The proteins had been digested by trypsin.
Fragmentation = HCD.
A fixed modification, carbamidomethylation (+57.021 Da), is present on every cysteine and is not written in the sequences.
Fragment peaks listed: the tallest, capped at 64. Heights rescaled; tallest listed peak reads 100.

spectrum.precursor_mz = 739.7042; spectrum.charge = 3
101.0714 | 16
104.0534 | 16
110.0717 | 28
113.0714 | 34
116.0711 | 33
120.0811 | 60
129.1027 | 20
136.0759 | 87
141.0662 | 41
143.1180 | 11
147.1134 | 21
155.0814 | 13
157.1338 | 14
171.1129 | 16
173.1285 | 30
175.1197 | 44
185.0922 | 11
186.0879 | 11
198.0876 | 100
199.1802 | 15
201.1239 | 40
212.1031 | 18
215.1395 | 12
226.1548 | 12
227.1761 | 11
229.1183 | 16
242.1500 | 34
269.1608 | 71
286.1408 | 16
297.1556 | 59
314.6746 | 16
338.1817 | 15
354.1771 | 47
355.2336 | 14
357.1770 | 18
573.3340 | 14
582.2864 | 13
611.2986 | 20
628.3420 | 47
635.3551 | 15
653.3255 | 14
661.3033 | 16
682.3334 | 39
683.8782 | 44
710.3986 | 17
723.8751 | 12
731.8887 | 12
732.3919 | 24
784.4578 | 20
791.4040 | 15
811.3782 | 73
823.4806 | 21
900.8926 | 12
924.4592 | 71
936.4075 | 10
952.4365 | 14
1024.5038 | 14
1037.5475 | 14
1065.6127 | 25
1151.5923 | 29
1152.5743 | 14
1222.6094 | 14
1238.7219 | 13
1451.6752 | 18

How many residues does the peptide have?
20 residues long.

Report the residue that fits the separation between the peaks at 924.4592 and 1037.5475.
Gap 113.0883: leucine or isoleucine (L/I), residue mass 113.0841.

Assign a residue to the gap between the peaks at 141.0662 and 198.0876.
Observed 57.0214, residue mass 57.0215, matched to glycine (G).

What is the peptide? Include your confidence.
[Carbamyl]-PGVGLDAINDANLLEACIYR
Estimated probability: 0.99

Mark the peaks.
[(175.1197, "y1+"), (338.1817, "y2+"), (611.2986, "y4+"), (682.3334, "y5+"), (811.3782, "y6+"), (924.4592, "y7+"), (1037.5475, "y8+"), (1151.5923, "y9+"), (1222.6094, "y10+"), (1451.6752, "y12+"), (141.0662, "b1+"), (198.0876, "b2+"), (297.1556, "b3+"), (354.1771, "b4+"), (582.2864, "b6+"), (653.3255, "b7+"), (113.0714, "a1+"), (269.1608, "a3+"), (143.1180, "int GL-CO"), (171.1129, "int GL"), (186.0879, "int AN"), (199.1802, "int LL-CO"), (201.1239, "int LD-CO"), (227.1761, "int LL"), (229.1183, "int LD"), (286.1408, "int GLD"), (357.1770, "int GLDA"), (136.0759, "Imm-Y")]

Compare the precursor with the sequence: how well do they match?
The calculated m/z comes out at 739.7038, for an error of +0.5 ppm.

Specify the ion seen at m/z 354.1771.
m/z 354.1771 is identified as b4+, representing the first 4 residues (PGVG), charge 1+.

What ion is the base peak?
m/z 198.0876 represents b2+, namely the first 2 residues (PG), charge 1+.

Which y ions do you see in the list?
y1, y2, y4, y5, y6, y7, y8, y9, y10 and y12.